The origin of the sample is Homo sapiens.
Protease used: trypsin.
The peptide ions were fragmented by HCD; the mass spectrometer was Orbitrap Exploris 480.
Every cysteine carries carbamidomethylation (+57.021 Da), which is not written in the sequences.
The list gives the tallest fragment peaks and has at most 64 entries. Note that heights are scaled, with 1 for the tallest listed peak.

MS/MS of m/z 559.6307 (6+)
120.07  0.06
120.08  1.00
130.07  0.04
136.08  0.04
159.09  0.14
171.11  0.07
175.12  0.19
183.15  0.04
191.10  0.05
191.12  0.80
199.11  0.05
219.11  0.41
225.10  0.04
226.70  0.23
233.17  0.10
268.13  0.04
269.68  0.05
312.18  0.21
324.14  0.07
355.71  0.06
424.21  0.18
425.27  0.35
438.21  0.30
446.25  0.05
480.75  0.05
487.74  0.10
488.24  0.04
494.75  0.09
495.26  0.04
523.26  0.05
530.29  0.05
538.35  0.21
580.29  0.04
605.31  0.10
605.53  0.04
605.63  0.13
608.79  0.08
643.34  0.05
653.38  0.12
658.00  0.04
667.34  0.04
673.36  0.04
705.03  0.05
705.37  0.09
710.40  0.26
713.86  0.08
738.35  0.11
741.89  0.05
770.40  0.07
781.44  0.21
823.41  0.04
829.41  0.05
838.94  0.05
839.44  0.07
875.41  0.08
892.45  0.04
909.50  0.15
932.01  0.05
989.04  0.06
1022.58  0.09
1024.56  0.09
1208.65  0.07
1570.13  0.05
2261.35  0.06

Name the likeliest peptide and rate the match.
{"AFLPTSHLSDHVANGPLLHHWLQAGDILHR": "very strong, 99%"}

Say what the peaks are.
y1	175.12
y2	312.18
y3	425.27
y4	538.35
y4++	269.68
y5	653.38
y6	710.40
y6++	355.71
y7	781.44
y8	909.50
y9	1022.58
y10	1208.65
y11++	673.36
y12++	741.89
y16++	932.01
y17++	989.04
y18++	1024.56
b2	219.11
y8-NH3	892.45
y8-H2O++	446.25
a2	191.12
precursor++++	838.94
int VA	171.11
int PT	199.11
int SH	225.10
int HW	324.14
Imm-F	120.08
Imm-W	159.09